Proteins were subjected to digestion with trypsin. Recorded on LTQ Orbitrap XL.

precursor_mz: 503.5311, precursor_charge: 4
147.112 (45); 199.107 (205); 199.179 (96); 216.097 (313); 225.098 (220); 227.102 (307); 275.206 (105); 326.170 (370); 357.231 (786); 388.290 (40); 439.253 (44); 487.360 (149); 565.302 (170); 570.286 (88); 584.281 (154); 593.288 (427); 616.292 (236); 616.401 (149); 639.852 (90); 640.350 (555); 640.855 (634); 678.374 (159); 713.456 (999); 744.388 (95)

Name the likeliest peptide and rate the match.
HSFMIKNPTEIPEVLKK (prob. 0.99)

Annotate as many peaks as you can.
y1 147.112, internal-PT 199.107, b2 225.098, internal-PE 227.102, y2 275.206, internal-PEV 326.170, y6 2+ 357.231, y3 388.290, internal-IPEV 439.253, y4 487.360, b10-H2O 2+ 584.281, b10 2+ 593.288, b5 616.292, y5 616.401, y6 713.456, b6 744.388